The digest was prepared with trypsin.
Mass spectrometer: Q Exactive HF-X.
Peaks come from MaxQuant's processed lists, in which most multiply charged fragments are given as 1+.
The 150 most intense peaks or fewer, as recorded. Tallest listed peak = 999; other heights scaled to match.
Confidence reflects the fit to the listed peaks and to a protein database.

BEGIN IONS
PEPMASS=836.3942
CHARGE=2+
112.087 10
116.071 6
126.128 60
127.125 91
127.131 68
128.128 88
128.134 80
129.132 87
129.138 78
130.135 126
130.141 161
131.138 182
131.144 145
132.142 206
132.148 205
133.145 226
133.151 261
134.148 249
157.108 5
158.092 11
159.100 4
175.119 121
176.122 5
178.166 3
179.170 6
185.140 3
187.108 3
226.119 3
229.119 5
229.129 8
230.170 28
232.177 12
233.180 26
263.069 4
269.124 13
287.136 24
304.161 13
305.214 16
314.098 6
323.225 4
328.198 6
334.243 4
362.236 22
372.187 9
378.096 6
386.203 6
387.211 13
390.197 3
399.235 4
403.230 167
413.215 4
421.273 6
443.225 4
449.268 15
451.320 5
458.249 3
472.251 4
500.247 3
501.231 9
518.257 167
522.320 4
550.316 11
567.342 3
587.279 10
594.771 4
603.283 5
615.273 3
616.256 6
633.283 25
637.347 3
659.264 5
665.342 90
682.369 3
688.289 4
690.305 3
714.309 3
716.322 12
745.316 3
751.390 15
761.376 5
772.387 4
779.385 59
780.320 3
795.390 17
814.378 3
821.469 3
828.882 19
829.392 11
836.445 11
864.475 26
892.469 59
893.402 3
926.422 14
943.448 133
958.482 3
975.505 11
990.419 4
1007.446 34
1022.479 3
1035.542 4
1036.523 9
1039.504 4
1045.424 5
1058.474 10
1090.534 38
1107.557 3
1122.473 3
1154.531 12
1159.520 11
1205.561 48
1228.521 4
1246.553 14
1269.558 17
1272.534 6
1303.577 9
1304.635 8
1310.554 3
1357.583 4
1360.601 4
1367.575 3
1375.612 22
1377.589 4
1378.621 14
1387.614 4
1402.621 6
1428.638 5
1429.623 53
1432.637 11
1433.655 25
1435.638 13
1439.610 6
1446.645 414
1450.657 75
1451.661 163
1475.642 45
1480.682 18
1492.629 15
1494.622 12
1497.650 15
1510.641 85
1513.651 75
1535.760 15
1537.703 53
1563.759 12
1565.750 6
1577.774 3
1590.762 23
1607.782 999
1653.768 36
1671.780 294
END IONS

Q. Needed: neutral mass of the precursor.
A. The neutral mass is 1670.774 Da, from (m/z − 1.00728) × 2.

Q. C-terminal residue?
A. Arginine, written R.

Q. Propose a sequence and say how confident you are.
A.
#1 (tmtpro)-GSTDNLM(ox)DDVER (99%)

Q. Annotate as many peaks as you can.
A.
m/z 175.12: y1
m/z 304.16: y2
m/z 403.23: y3
m/z 518.26: y4
m/z 633.28: y5
m/z 780.32: y6
m/z 893.40: y7
m/z 1007.45: y8
m/z 1122.47: y9
m/z 1310.55: y11
m/z 362.24: b1
m/z 449.27: b2
m/z 550.32: b3
m/z 665.34: b4
m/z 779.39: b5
m/z 892.47: b6
m/z 1039.50: b7
m/z 1154.53: b8
m/z 1269.56: b9
m/z 157.11: y1-18
m/z 158.09: y1-17
m/z 287.14: y2-17
m/z 386.20: y3-17
m/z 500.25: y4-18
m/z 501.23: y4-17
m/z 615.27: y5-18
m/z 616.26: y5-17
m/z 716.32: y6-64
m/z 943.45: y8-64
m/z 990.42: y8-17
m/z 1058.47: y9-64
m/z 1159.52: y10-64
m/z 1246.55: y11-64
m/z 761.38: b5-18
m/z 975.51: b7-64
m/z 1022.48: b7-17
m/z 1090.53: b8-64
m/z 1205.56: b9-64
m/z 1304.64: b10-64
m/z 334.24: a1
m/z 421.27: a2
m/z 522.32: a3
m/z 637.35: a4
m/z 751.39: a5
m/z 864.48: a6
m/z 1671.78: parent
m/z 378.10: internal-M(ox)DD
m/z 112.09: R-17 immonium
m/z 305.21: intact tag
m/z 126.13: tag reporter
m/z 127.13: tag reporter
m/z 127.13: tag reporter
m/z 128.13: tag reporter
m/z 128.13: tag reporter
m/z 129.13: tag reporter
m/z 129.14: tag reporter
m/z 130.14: tag reporter
m/z 130.14: tag reporter
m/z 131.14: tag reporter
m/z 131.14: tag reporter
m/z 132.14: tag reporter
m/z 132.15: tag reporter
m/z 133.15: tag reporter
m/z 133.15: tag reporter
m/z 134.15: tag reporter
m/z 176.12: y1 M+1

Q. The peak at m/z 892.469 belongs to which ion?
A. That's b6 at m/z 892.469, in other words the first 6 residues (GSTDNL), charge 1+.

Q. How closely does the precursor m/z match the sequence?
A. The mass error is -0.2 ppm, as the calculated m/z is 836.3944.